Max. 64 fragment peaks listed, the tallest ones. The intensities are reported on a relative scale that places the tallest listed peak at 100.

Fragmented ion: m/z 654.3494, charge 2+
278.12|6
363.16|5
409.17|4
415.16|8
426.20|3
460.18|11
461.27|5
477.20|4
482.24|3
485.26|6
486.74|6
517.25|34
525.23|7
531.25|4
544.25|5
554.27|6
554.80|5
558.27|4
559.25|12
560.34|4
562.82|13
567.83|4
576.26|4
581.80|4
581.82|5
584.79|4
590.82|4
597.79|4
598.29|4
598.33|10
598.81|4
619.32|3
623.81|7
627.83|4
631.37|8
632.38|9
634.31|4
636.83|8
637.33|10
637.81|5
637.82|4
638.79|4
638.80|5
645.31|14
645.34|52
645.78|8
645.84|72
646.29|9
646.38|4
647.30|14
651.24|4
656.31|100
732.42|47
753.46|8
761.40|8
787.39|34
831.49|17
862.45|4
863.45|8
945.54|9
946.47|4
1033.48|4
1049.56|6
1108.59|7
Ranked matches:
#1 QAYNVTAVDAKK (99%)
Chemical formula: C57H94N16O19; Theoretical neutral mass: 1306.6881 Da; Precursor mass error: -3.0 ppm; Cleavages seen: 8 of 11; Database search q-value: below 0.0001; Neutral mass: 1306.684 Da; Order not shown by the fragments: Q1-A2, D9-A10
Labelled peaks:
- 363.16: b3
- 460.18: b4-NH3
- 461.27: y4
- 477.20: b4
- 554.80: y10^2
- 558.27: b5-H2O
- 559.25: b5-NH3
- 560.34: y5
- 631.37: y6
- 645.34: parent-H2O^2
- 645.84: parent-NH3^2
- 732.42: y7
- 831.49: y8
- 945.54: y9
- 1033.48: b10
- 1108.59: y10

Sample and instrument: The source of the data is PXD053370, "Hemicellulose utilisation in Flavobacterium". The sample analysed here came from Flavobacterium sp. F52. Sample details: strain: DSM2064 (UW101); material: whole cells; medium: minimal A medium with xyloglucan. Peptides were generated by digestion with trypsin. The peptides were measured on Orbitrap Fusion.